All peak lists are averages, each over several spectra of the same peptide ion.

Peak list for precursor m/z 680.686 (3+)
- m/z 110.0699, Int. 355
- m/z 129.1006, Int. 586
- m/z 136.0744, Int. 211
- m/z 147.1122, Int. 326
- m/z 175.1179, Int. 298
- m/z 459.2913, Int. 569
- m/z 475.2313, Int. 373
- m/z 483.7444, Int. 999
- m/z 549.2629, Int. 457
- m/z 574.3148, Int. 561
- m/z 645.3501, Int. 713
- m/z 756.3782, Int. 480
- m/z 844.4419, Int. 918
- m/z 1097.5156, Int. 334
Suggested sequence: KIETHLEDMVAQAN(+0.98)AQLK [90%]
Elemental formula: C87H146N24O30S
Calculated mass: 2039.0357 Da
Matched intensity: 93%
Bonds covered: 7 of 17
Taxon: Escherichia coli
Order not shown by the fragments: K1-D8, A11-Q12, A15-L17
Peak identities:
110.0699,imm. H
129.1006,y1-18
147.1122,y1
459.2913,y4
475.2313,b8-17^2+
483.7444,b8^2+
549.2629,b9^2+
574.3148,y5
645.3501,y6
756.3782,y7-17
844.4419,y8
1097.5156,b9

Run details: Sample organism: Escherichia coli. MS/MS fragmentation: HCD.